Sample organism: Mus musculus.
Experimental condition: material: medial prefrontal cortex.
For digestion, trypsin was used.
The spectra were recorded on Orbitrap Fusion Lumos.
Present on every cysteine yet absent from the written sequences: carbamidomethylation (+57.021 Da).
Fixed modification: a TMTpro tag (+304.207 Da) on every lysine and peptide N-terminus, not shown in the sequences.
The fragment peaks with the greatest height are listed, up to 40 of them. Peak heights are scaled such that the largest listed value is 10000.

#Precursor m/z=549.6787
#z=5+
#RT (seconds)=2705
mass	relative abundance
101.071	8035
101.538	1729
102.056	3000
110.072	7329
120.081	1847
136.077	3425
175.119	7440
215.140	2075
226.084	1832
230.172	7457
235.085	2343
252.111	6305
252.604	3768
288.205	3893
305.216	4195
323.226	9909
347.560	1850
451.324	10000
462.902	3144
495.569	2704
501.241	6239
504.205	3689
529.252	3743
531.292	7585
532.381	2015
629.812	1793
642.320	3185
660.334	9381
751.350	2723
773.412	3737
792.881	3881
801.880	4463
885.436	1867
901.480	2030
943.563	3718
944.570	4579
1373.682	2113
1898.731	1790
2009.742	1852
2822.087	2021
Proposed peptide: HNHDLSSYQDTIQQLENELR - 99%
PTMs: only the fixed ones
Formula: C110[13C]7H183N33[15N]2O41
Theoretical neutral mass: 2743.3486 Da
Bond coverage: 10 of 19
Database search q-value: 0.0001
Protein: Neurofilament medium polypeptide (Nefm, P08553)
Organism: Mus musculus
Measured neutral mass: 2743.357 Da
Stretches of unproven order: H1-Y8, I12-Q13, N17-E18
Annotation: {"101.071": "Q immonium", "102.056": "E immonium", "110.072": "H immonium", "136.077": "Y immonium", "175.119": "y1", "215.140": "int. TI", "252.111": "int. NH", "288.205": "y2", "305.216": "whole tag", "462.902": "b9+++", "501.241": "b10+++", "531.292": "y4", "629.812": "b8++", "642.320": "y5-H2O", "660.334": "y5", "751.350": "b10++", "773.412": "y6", "792.881": "b11-H2O++", "801.880": "b11++", "901.480": "y7"}